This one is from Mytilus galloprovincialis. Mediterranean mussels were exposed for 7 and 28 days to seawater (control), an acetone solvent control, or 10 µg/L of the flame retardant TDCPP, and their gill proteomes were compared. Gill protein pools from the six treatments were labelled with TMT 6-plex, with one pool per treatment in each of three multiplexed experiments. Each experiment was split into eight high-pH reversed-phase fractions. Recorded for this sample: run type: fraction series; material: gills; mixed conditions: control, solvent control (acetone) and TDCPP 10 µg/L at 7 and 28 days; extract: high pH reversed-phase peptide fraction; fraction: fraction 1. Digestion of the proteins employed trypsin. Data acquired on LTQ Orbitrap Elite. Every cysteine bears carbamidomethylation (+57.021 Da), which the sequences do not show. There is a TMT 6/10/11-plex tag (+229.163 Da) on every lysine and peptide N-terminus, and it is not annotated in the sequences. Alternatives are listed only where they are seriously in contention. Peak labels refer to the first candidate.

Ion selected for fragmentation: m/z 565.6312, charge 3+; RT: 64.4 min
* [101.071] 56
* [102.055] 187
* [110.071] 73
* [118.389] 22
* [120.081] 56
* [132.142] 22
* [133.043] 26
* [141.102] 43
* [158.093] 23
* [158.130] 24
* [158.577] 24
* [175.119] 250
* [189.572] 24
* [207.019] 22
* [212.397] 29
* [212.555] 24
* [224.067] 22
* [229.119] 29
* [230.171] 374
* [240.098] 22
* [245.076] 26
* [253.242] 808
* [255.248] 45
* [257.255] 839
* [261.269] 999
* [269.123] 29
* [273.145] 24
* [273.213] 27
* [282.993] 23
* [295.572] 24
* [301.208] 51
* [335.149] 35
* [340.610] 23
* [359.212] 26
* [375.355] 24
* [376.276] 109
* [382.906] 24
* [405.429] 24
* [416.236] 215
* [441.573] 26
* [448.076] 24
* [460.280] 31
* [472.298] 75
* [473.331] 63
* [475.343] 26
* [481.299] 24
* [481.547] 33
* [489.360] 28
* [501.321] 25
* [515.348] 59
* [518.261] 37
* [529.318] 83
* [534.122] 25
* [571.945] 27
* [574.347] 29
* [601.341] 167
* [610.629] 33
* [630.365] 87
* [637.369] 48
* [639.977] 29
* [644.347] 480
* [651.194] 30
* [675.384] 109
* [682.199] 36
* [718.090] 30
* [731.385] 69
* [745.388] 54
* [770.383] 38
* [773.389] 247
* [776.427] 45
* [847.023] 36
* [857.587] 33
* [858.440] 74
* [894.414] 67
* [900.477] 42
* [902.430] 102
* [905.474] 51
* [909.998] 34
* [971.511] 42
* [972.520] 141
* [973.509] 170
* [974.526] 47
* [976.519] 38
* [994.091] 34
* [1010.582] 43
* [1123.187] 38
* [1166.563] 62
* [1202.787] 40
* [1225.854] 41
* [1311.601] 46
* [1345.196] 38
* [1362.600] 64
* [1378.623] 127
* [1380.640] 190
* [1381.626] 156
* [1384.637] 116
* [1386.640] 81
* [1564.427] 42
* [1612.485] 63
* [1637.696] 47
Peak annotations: 175.119 -> y1 +R, 1166.563 -> y7, 301.208 -> b1 +A, 416.236 -> b2 +D, 529.318 -> b3 +L, 644.347 -> b4 +D, 773.389 -> b5 +E, 902.430 -> b6 +E, 158.093 -> y1-17, 515.348 -> y2-17, 675.384 -> y3-17, 776.427 -> y4-17, 905.474 -> y5-17, 273.213 -> a1, 501.321 -> a3, 102.055 -> imm E, 133.043 -> imm C(cam), 230.171 -> cleaved tag
Call: ADLDEETCKR [99%]
Modifications: only the fixed ones
Precursor error: +0.4 ppm
Bond coverage: 7 of 9
Protein match: Uncharacterized protein (MGAL_10B077567, A0A8B6HIW0)